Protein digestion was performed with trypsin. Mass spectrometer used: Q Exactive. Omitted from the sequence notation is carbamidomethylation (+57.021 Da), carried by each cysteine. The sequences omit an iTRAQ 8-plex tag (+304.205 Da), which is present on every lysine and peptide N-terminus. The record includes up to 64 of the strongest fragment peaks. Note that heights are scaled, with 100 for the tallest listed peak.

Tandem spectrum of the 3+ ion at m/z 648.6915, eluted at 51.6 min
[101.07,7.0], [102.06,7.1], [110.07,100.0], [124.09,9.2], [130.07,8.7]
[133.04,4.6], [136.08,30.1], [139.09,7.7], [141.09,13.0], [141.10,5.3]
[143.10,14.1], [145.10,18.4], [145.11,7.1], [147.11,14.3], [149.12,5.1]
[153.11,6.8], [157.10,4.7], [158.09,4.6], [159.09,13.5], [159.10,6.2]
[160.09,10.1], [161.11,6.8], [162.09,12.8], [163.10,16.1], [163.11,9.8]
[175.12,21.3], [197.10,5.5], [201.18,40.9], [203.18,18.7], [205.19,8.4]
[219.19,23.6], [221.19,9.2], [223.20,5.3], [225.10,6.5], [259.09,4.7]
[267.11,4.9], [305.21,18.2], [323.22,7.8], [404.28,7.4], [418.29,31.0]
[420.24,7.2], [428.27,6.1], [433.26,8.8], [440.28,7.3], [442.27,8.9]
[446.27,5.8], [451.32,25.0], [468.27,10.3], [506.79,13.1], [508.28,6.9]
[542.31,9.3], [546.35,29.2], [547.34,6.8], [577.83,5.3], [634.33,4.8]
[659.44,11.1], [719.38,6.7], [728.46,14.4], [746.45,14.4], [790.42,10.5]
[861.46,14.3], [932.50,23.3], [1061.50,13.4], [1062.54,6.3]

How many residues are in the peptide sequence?
Number of residues: 15.

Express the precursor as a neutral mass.
Neutral mass: 1943.053 Da; formula: (m/z − 1.00728) × 3.

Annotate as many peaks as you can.
175.12 is y1 +R | 446.27 is y4 +TGL | 719.38 is y6 +CI | 790.42 is y7 +A | 861.46 is y8 +A | 932.50 is y9 +A | 418.29 is b1 +L | 546.35 is b2 +Q | 659.44 is b3 +I | 442.27 is b5++ +SH | 506.79 is b6++ +E | 542.31 is b7++ +A | 577.83 is b8++ +A | 158.09 is y1-NH3 | 728.46 is b4-H2O | 433.26 is b5-H2O++ | 101.07 is imm Q | 102.06 is imm E | 110.07 is imm H | 133.04 is imm C(cam) | 305.21 is intact tag

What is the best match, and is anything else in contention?
LQISHEAAACITGLR
How sure: 0.99
Other candidates: none found